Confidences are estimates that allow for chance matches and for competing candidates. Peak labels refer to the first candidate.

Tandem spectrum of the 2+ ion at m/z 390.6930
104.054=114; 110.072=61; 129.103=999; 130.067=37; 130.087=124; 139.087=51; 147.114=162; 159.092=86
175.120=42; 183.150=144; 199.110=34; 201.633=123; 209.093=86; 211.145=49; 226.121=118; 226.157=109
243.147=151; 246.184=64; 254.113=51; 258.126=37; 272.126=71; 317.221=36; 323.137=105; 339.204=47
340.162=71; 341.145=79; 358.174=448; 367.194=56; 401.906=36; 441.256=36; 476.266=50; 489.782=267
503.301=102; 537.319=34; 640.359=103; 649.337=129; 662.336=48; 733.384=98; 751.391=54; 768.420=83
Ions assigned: y1 +K 147.114, y7 649.337, y1-H2O 129.103, y1-NH3 130.087, imm(M) 104.054
Interpretation: MGAVMGSK - low
Measured neutral mass: 779.371 Da

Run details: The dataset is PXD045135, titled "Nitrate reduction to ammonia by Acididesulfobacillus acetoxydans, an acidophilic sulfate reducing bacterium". The sample material stems from Acididesulfobacillus acetoxydans. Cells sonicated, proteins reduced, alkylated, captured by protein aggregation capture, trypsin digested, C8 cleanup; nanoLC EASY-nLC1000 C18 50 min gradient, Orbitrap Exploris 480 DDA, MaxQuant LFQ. Sample details: strain: DSM 29876; material: cells; medium: anoxic basal medium with glycerol and yeast extract; time: mid-exponential phase; treatment: sulfate as electron acceptor (20 mM sulfate). The peptides come from proteins digested with trypsin. Note that the data were acquired on Orbitrap Exploris 480 with HCD fragmentation.